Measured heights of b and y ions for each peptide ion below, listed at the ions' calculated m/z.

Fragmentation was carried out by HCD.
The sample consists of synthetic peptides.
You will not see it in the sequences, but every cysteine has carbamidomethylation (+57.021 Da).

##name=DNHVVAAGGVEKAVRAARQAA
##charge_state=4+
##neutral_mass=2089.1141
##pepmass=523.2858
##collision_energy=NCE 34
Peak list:
161.092[30] "y2"
230.077[30] "b2"
283.140[20] "b5++"
318.659[40] "b6++"
347.881[20] "y10+++"
354.177[20] "b7++"
367.136[370] "b3"
382.688[30] "b8++"
390.895[30] "y11+++"
411.199[20] "b9++"
421.751[40] "y8++"
423.918[90] "y12+++"
442.925[230] "y13+++"
457.270[190] "y9++"
461.932[500] "y14+++"
466.204[320] "b4"
485.611[300] "y15+++"
509.290[160] "y16+++"
521.317[470] "y10++"
542.313[180] "y17+++"
565.273[240] "b5"
575.336[90] "y18+++"
585.839[999] "y11++"
587.326[60] "y6"
621.022[70] "y19+++"
635.373[170] "y12++"
636.310[250] "b6"
663.884[290] "y13++"
692.394[899] "y14++"
707.347[60] "b7"
727.913[410] "y15++"
763.432[340] "y16++"
812.966[70] "y17++"
821.390[100] "b9"
//

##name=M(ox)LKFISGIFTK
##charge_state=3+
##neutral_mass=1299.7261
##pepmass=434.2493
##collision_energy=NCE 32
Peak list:
147.113[400] "y1"
198.118[30] "y3++"
248.160[709] "y2"
261.127[140] "b2"
326.687[50] "y6++"
389.222[160] "b3"
395.229[999] "y3"
397.217[10] "b7++"
508.313[270] "y4"
520.811[20] "y9++"
536.290[609] "b4"
565.334[639] "y5"
649.374[110] "b5"
652.366[919] "y6"
765.451[60] "y7"
793.428[80] "b7"
912.519[60] "y8"
//

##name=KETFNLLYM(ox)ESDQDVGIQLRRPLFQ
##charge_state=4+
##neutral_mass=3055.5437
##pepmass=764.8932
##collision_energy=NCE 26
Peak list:
147.076[874] "y1"
294.145[62] "y2"
359.193[62] "b3"
367.198[94] "b6++"
423.740[125] "b7++"
505.271[62] "b8++"
506.261[62] "b4"
578.789[125] "b9++"
614.370[219] "y10++"
620.304[219] "b5"
634.334[62] "y16+++"
663.904[343] "y11++"
683.346[219] "y17+++"
686.826[62] "b11++"
721.417[281] "y12++"
733.388[656] "b6"
737.700[531] "y18+++"
775.395[62] "y19+++"
785.447[437] "y13++"
842.960[593] "y14++"
846.472[780] "b7"
886.476[999] "y15++"
950.997[999] "y16++"
970.832[94] "b24+++"
1009.535[250] "b8"
1024.515[562] "y17++"
1106.047[406] "y18++"
1156.571[94] "b9"
//

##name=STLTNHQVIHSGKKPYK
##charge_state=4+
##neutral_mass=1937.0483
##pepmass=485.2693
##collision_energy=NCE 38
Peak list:
147.113[470] "y1"
189.087[509] "b2"
310.176[270] "y2"
404.240[100] "y7++"
407.229[999] "y3"
472.769[280] "y8++"
474.605[130] "y12+++"
512.620[30] "y13+++"
535.324[190] "y4"
546.302[140] "y14+++"
578.846[70] "y10++"
583.997[60] "y15+++"
642.875[110] "y11++"
663.419[30] "y5"
711.404[140] "y12++"
720.440[240] "y6"
768.426[90] "y13++"
807.472[519] "y7"
818.950[120] "y14++"
944.531[270] "y8"
1057.615[100] "y9"
1156.684[70] "y10"
1284.742[40] "y11"
//

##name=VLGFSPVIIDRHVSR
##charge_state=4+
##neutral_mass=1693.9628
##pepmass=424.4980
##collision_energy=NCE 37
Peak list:
175.119[230] "y1"
213.160[130] "b2"
249.643[20] "y4++"
262.151[80] "y2"
270.181[40] "b3"
327.693[410] "y5++"
361.219[60] "y3"
385.207[80] "y6++"
397.903[50] "y10+++"
441.749[330] "y7++"
498.291[999] "y8++"
504.282[40] "b5"
547.825[380] "y9++"
596.352[500] "y10++"
601.334[30] "b6"
639.867[340] "y11++"
654.379[60] "y5"
713.402[40] "y12++"
741.912[130] "y13++"
769.406[20] "y6"
//

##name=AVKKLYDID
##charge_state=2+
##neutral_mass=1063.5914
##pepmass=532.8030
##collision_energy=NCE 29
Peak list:
134.045[240] "y1"
171.113[539] "b2"
247.129[470] "y2"
409.742[999] "b7++"
447.750[539] "y7++"
466.284[480] "b8++"
497.284[230] "y8++"
540.387[190] "b5"
703.450[210] "b6"
766.398[300] "y6"
818.477[659] "b7"
894.493[879] "y7"
//

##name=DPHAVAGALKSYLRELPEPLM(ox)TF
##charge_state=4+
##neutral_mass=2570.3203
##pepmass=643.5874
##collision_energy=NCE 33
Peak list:
166.086[889] "y1"
213.087[50] "b2"
267.134[999] "y2"
350.146[170] "b3"
360.177[30] "b8++"
414.169[80] "y3"
421.183[110] "b4"
520.251[80] "b5"
524.283[30] "b11++"
574.649[190] "b16+++"
591.289[50] "b6"
607.000[70] "b17+++"
624.306[50] "y5"
648.310[30] "b7"
650.014[639] "b18+++"
682.365[340] "b19+++"
719.347[100] "b8"
720.060[90] "b20+++"
832.431[60] "b9"
861.470[110] "b16++"
909.997[20] "b17++"
960.526[30] "b10"
974.518[290] "b18++"
1047.558[10] "b11"
1079.586[40] "b20++"
//

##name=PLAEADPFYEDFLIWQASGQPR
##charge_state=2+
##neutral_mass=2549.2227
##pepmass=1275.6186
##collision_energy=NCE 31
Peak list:
175.119[40] "y1"
211.144[460] "b2"
272.172[210] "y2"
282.181[430] "b3"
400.230[30] "y3"
411.224[420] "b4"
457.252[90] "y4"
482.261[260] "b5"
544.284[240] "y5"
597.288[999] "b6"
615.321[280] "y6"
694.341[20] "b7"
743.379[350] "y7"
841.409[90] "b8"
929.459[889] "y8"
977.478[20] "y16++"
1004.472[40] "b9"
1042.543[400] "y9"
1133.515[40] "b10"
1155.627[190] "y10"
1248.542[20] "b11"
1302.695[280] "y11"
1395.610[20] "b12"
1417.722[230] "y12"
1508.694[20] "b13"
1546.765[240] "y13"
1621.778[40] "b14"
1709.828[180] "y14"
1856.897[60] "y15"
1953.949[539] "y16"
//

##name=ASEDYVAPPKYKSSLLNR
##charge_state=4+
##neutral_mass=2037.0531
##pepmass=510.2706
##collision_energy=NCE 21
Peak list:
159.076[271] "b2"
288.119[11] "b3"
402.246[11] "y3"
403.146[22] "b4"
434.922[109] "y11+++"
458.602[76] "y12+++"
491.624[54] "y13+++"
545.979[141] "y14+++"
566.209[22] "b5"
584.321[391] "y15+++"
603.354[43] "y10++"
627.335[999] "y16+++"
651.880[250] "y11++"
656.346[640] "y17+++"
665.278[22] "b6"
687.399[206] "y12++"
689.394[22] "y6"
736.315[11] "b7"
736.933[87] "y13++"
818.464[33] "y14++"
875.978[22] "y15++"
//

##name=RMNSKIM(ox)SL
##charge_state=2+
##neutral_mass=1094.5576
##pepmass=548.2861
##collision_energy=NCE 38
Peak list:
132.102[169] "y1"
219.134[260] "y2"
288.149[52] "b2"
309.163[52] "b5++"
365.705[221] "b6++"
366.169[78] "y3"
402.192[143] "b3"
439.223[91] "b7++"
489.224[324] "b4"
617.319[999] "b5"
730.403[428] "b6"
//